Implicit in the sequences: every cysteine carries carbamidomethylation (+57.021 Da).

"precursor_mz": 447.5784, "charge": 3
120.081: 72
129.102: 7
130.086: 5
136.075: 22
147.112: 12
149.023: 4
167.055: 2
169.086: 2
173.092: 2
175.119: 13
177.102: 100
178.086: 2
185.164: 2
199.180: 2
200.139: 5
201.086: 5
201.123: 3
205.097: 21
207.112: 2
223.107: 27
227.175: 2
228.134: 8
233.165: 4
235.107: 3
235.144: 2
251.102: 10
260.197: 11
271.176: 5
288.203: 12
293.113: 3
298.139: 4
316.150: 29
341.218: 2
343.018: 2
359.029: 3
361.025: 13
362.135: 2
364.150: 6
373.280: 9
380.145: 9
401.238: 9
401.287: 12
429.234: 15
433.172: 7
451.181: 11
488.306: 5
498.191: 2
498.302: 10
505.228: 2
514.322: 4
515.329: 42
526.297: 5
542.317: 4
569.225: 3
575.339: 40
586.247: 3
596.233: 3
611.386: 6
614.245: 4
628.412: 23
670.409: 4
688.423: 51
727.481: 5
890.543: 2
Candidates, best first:
1) SYEAYVLNIIR: near certain
Molecular formula: C62H97N15O18 | Calculated monoisotopic mass: 1339.7136 Da | Precursor mass error: -0.2 ppm | Cleavages seen: 9 of 10 | Protein match: Sodium/potassium-transporting ATPase subunit beta-1 (Atp1b1, P14094) | Residues: 97-107 | Neutral mass: 1339.713 Da
Peak annotations: 175.119 [y1] | 288.203 [y2] | 401.287 [y3] | 515.329 [y4] | 628.412 [y5] | 727.481 [y6] | 890.543 [y7] | 251.102 [b2] | 380.145 [b3] | 451.181 [b4] | 614.245 [b5] | 271.176 [y2-NH3] | 498.302 [y4-NH3] | 611.386 [y5-NH3] | 362.135 [b3-H2O] | 433.172 [b4-H2O] | 596.233 [b5-H2O] | 223.107 [a2] | 586.247 [a5] | 341.218 [internal LNI] | 364.150 [internal YEA] | 136.075 [immonium Y]
Probable second peptide in the scan: GFLSDLLK (2+), giving 147.112 [y1] | 205.097 [b2] | 260.197 [y2] | 373.280 [y3] | 488.306 [y4] | 575.339 [y5] | 688.423 [y6]

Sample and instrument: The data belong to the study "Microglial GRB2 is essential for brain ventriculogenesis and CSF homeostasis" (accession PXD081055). The sample comes from Mus musculus. Proteins were subjected to digestion with trypsin. The instrument was Q Exactive Plus, and the fragmentation method was HCD.